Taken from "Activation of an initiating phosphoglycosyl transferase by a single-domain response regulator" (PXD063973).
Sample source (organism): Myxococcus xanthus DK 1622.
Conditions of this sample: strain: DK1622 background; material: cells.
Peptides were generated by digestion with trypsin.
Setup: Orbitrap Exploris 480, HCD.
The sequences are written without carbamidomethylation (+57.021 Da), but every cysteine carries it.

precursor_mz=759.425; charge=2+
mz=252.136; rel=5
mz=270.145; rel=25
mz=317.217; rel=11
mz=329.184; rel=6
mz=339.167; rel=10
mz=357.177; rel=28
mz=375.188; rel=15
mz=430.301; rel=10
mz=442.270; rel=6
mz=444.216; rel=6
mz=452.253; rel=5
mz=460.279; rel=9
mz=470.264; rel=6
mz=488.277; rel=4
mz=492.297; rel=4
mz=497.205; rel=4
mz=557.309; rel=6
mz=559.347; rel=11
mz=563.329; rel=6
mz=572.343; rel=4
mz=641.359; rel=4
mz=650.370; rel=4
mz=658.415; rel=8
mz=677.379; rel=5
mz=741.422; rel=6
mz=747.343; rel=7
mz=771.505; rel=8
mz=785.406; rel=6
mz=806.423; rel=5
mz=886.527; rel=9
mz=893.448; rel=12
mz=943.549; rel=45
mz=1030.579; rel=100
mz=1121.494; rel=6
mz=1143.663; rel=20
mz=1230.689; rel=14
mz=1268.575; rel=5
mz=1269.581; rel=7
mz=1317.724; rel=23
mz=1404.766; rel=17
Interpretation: ISSSLSGDLVELAVK [very strong, 99%]
Calculated monoisotopic mass: 1516.8348 Da
Bond coverage: 12 of 14
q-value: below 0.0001
Protein's organism: Myxococcus xanthus
Precursor neutral mass: 1516.835 Da
Residues whose order the peaks leave open: A13-K15
Fragment annotation: 317.22 = y3+, 430.30 = y4+, 559.35 = y5+, 658.42 = y6+, 771.51 = y7+, 886.53 = y8+, 943.55 = y9+, 1030.58 = y10+, 1143.66 = y11+, 572.34 = y11++, 1230.69 = y12+, 1317.72 = y13+, 1404.77 = y14+, 375.19 = b4+, 488.28 = b5+, 747.34 = b8+, 563.33 = y11-H2O++, 650.37 = y13-H2O++, 270.15 = b3-H2O+, 357.18 = b4-H2O+, 470.26 = b5-H2O+, 460.28 = a5+